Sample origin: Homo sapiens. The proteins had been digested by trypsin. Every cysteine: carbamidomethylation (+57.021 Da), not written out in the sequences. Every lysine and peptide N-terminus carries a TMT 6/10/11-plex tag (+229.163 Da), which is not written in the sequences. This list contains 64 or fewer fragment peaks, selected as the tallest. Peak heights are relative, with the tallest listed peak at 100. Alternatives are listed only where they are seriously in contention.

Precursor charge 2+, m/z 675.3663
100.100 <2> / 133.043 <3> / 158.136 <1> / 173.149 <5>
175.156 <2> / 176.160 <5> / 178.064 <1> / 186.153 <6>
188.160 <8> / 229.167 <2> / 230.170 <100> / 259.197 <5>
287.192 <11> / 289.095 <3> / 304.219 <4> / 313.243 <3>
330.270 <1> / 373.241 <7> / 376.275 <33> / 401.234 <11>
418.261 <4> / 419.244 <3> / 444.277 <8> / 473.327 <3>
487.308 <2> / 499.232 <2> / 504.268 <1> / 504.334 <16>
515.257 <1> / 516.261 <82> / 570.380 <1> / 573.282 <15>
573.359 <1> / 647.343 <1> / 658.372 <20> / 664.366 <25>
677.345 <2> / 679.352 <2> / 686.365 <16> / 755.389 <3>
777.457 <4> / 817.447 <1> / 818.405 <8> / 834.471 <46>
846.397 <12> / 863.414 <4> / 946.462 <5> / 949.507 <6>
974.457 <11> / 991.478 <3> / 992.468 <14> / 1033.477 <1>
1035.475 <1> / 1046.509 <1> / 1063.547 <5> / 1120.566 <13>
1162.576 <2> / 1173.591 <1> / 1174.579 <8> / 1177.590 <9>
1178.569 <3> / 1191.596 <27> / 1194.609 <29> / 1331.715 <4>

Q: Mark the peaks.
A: 376.275 is y1 +K; 504.334 is y2 +Q; 664.366 is y3 +C; 834.471 is y5 +GL; 1063.547 is y7 +ND; 287.192 is b1 +G; 401.234 is b2 +N; 516.261 is b3 +D; 573.282 is b4 +G; 686.365 is b5 +L; 846.397 is b6 +C; 974.457 is b7 +Q; 487.308 is y2-NH3; 647.343 is y3-NH3; 817.447 is y5-NH3; 1046.509 is y7-NH3; 499.232 is b3-NH3; 259.197 is a1; 373.241 is a2; 658.372 is a5; 818.405 is a6; 946.462 is a7; 289.095 is internal-CQ; 133.043 is Imm-C(cam); 230.170 is tag ion

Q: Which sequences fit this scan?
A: GNDGLCQK
Match probability: 0.99

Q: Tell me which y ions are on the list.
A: y1, y2, y3, y5 and y7.

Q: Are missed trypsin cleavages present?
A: Zero.

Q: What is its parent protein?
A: Tyrosine-protein kinase HCK (HCK, P08631), residues 229 to 236.